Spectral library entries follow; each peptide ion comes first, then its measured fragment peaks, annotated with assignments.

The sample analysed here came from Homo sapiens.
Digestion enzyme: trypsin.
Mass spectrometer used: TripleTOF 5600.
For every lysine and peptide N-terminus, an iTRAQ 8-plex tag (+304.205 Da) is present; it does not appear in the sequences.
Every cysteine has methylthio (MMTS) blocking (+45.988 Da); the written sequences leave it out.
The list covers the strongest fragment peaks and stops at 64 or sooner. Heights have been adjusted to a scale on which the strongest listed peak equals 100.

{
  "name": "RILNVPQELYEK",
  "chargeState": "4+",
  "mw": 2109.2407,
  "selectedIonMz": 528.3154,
  "mzs": [102.056,110.071,129.101,130.086,136.076,141.097,143.103,145.105,147.109,158.089,160.099,161.115,163.102,167.085,185.085,187.136,201.183,203.185,205.193,215.120,219.195,221.196,223.201,226.119,231.100,233.142,241.083,259.099,304.226,305.211,305.215,322.234,323.226,388.243,401.264,406.264,418.297,420.236,433.265,435.238,440.281,450.318,450.800,451.317,461.308,508.341,533.314,547.312,548.299,550.390,562.352,580.360,582.343,608.845,705.399,743.418,801.513,820.393,872.591,873.626,900.596,1125.709,1254.756,2112.243],
  "intensities": [10,12,7,7,44,13,25,29,14,8,7,9,10,7,6,6,61,22,10,8,33,10,7,11,6,6,12,8,7,25,20,6,6,6,8,6,7,16,15,7,25,8,9,100,6,8,8,8,10,10,11,14,8,6,7,11,8,8,15,6,15,11,14,9],
  "ion": ["immonium E","","","","immonium Y","","","","","","","","","","","","","","","","","","","","","","","","","intact tag","","","","","b4++","","","","","","","","b5++","y1+","b1+","","","","y6-H2O++","","y2-H2O+","y2+","","","","y3+","b4+","","a5+","","b5+","b7+","b8+",""]
}
Estimated confidence: firm, 99%

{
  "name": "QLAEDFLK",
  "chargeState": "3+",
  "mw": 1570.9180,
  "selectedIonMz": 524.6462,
  "mzs": [102.056,129.102,130.088,136.075,141.097,143.103,145.103,147.110,153.111,161.111,173.093,174.133,175.124,185.129,187.131,201.089,201.185,202.183,203.186,205.193,215.123,217.088,219.196,221.198,223.203,227.068,231.112,233.166,235.108,245.081,304.228,305.215,309.197,316.117,322.241,346.221,405.274,417.257,418.290,432.268,433.273,450.318,451.317,518.353,530.334,546.359,564.401,565.358,609.371,617.387,659.391,676.363,676.432,711.463,746.428,747.454,749.409,823.462,826.508,844.433,860.475,861.458,990.543,1008.541],
  "intensities": [5,9,5,6,6,15,18,9,10,4,4,5,6,6,4,8,45,6,16,6,6,4,23,3,5,5,3,6,10,9,4,17,3,5,3,3,6,3,8,4,77,8,100,12,6,41,33,2,2,13,2,2,2,7,5,3,3,3,4,3,3,43,2,12],
  "ion": ["","","","","","","","","","","AE-CO internal","","","LA internal","","AE internal","","","","","","","","","","","","","","","","","","","","","a1+","","","","b1+","","y1+","a2+","","b2+","y2+","","","b3+","","","","y3+","b4+","","","","y4+","b5-NH3+","","b5+","","b6+"]
}
Estimated confidence: firm, 99%